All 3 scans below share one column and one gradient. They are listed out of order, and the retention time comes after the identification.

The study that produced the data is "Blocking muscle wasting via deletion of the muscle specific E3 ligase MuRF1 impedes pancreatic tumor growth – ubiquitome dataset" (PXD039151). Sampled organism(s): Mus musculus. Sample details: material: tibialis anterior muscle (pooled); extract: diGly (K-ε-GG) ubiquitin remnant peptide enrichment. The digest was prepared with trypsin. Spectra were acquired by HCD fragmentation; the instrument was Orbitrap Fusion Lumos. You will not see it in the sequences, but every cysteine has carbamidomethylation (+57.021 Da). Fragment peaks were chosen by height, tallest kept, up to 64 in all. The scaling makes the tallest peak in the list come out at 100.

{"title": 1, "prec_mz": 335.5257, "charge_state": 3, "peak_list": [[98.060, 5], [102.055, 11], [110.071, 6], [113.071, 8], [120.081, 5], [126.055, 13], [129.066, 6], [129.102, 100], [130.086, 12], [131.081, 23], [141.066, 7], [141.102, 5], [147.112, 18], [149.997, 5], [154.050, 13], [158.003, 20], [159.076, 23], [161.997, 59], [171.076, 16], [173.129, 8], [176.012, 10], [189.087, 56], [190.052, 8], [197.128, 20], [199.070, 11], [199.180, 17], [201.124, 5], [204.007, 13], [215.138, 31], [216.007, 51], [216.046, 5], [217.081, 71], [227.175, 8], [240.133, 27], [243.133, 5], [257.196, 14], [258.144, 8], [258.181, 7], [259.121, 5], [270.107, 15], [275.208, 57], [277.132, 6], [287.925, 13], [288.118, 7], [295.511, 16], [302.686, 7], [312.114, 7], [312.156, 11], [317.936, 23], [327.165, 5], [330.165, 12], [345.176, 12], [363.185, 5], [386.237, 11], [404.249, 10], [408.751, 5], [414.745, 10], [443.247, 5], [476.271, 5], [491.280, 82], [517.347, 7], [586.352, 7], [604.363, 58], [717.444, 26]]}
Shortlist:
1. ASEIISEKK: near certain
Peak annotations: 147.11: y(1); 275.21: y(2); 404.25: y(3); 491.28: y(4); 604.36: y(5); 302.69: y(5)++; 717.44: y(6); 159.08: b(2); 288.12: b(3); 129.10: y(1)-H2O; 130.09: y(1)-NH3; 257.20: y(2)-H2O; 258.18: y(2)-NH3; 386.24: y(3)-H2O; 586.35: y(5)-H2O; 414.75: y(7)-H2O++; 141.07: b(2)-H2O; 270.11: b(3)-H2O; 131.08: a(2); 312.16: SEI-H2O internal; 327.17: SEK-H2O internal; 330.17: SEI internal; 345.18: SEK internal; 443.25: SEII internal; 102.06: imm E
Eluted at 19.2 min

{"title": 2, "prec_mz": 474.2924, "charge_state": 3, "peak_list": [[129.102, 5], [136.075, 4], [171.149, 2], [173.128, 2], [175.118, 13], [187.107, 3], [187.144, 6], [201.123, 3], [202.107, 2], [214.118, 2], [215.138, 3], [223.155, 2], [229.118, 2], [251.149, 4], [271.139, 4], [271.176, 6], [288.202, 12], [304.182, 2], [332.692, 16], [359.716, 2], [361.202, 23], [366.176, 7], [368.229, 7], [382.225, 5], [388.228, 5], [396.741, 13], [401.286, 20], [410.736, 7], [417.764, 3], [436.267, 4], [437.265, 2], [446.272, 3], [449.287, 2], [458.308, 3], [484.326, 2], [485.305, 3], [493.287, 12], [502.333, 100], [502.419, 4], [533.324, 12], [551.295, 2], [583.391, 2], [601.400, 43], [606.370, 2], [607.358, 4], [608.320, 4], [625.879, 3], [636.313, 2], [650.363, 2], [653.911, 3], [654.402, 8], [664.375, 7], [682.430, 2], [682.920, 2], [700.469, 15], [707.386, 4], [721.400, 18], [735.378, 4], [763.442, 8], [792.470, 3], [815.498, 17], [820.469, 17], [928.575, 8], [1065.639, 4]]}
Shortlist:
1. IK[GG]HLDVVTLLR: near certain
Peak annotations: 175.12: y(1); 288.20: y(2); 401.29: y(3); 502.33: y(4); 601.40: y(5); 700.47: y(6); 815.50: y(7); 928.58: y(8); 1065.64: y(9); 533.32: y(9)++; 493.29: b(3); 606.37: b(4); 721.40: b(5); 361.20: b(5)++; 820.47: b(6); 410.74: b(6)++; 271.18: y(2)-NH3; 484.33: y(4)-H2O; 485.31: y(4)-NH3; 583.39: y(5)-H2O; 792.47: a(6); 173.13: VT-CO internal; 187.14: TL-CO internal; 201.12: VT internal; 215.14: TL internal; 223.16: HL-CO internal; 229.12: LD internal; 251.15: HL internal; 366.18: HLD internal
Eluted at 51.6 min

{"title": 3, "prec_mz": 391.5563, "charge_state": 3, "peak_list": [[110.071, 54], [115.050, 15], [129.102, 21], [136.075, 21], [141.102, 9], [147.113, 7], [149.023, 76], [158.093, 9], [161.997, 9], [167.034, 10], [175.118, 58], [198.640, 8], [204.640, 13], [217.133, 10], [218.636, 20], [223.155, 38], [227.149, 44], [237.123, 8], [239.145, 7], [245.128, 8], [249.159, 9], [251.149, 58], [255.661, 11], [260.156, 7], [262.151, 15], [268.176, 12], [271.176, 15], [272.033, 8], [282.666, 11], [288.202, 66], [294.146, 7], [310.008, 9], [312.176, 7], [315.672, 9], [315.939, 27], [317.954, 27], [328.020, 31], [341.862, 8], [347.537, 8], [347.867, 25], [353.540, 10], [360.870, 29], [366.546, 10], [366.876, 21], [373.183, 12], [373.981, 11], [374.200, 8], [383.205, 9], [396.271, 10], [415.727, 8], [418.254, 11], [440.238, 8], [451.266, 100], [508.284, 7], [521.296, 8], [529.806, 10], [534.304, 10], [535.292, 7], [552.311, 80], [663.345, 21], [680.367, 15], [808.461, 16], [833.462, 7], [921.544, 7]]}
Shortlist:
1. HLK[GG]QTYIR: near certain
Peak annotations: 175.12: y(1); 288.20: y(2); 451.27: y(3); 552.31: y(4); 680.37: y(5); 251.15: b(2); 158.09: y(1)-NH3; 271.18: y(2)-NH3; 534.30: y(4)-H2O; 663.35: y(5)-NH3; 223.16: a(2); 110.07: imm H; 136.08: imm Y
Eluted at 20.7 min